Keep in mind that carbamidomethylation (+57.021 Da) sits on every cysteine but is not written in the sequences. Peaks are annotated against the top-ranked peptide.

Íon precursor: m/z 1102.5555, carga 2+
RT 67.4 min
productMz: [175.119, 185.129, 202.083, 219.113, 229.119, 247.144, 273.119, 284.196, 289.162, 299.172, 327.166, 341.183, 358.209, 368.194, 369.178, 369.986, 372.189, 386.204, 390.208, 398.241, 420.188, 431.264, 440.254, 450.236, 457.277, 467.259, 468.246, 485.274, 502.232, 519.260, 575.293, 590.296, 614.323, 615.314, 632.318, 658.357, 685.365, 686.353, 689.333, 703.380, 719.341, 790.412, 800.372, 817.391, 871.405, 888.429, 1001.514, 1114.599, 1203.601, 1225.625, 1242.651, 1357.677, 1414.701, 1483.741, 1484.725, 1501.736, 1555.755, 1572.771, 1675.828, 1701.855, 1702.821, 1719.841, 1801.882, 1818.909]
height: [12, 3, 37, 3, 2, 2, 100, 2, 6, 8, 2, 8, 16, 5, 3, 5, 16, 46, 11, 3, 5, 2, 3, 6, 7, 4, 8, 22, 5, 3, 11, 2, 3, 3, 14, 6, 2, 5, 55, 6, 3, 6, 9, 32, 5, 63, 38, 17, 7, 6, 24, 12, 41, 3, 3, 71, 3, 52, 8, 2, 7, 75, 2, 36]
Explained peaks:
| m/z | ion |
|---|---|
| 273.119 | b3 |
| 1719.841 | y17 |
| 1501.736 | y15 |
| 888.429 | y9 |
| 689.333 | y7 |
| 386.204 | b4 |
| 1414.701 | y14 |
| 1001.514 | y10 |
| 202.083 | b2 |
| 1818.909 | y18 |
| 817.391 | y8 |
| 1242.651 | y12 |
| 485.274 | b5 |
| 1114.599 | y11 |
| 358.209 | a4 |
| 632.318 | y6 |
| 1357.677 | y13 |
| 175.119 | y1 |
| 390.208 | y3 |
| 575.293 | y5 |
| 800.372 | y8-NH3 |
| 299.172 | NAI internal |
| 468.246 | b5-NH3 |
| 1702.821 | y17-NH3 |
| 1203.601 | b12 |
| 457.277 | a5 |
| 289.162 | y2 |
| 703.380 | b7 |
| 790.412 | b8 |
| 1225.625 | y12-NH3 |
| 871.405 | y9-NH3 |
| 686.353 | b7-NH3 |
| 368.194 | b4-H2O |
| 467.259 | b5-H2O |
| 369.178 | b4-NH3 |
| 1483.741 | y15-H2O |
| 615.314 | b6-NH3 |
| 219.113 | FA internal |
| 398.241 | NAIV internal |
| 185.129 | AI internal |
| 685.365 | b7-H2O |
| 431.264 | AIVF internal |
| 284.196 | AIV internal |
| 247.144 | VF internal |
| 1801.882 | y18-NH3 |
Candidates, best first:
* SNAIVFASGDQLLAQGGGQTNR (0.99)
PTMs: none | Formula: C92H150N30O33 | Precursor mass error: -0.8 ppm | Explained intensity: 86% | Bond coverage: 18 of 21 | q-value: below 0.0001 | Stretches of unproven order: S1-N2, F6-A7, G18-Q19

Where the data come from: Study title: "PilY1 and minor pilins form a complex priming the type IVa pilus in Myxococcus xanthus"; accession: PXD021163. This sample is of Myxococcus xanthus DK 1622 origin. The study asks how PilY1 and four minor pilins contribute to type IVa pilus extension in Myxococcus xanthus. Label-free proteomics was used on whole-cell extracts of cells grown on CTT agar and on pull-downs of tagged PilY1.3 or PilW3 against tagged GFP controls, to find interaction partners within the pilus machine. Experimental condition: strain: DK1622 derivative. Proteins were cut into peptides with trypsin. Instrument | Q Exactive.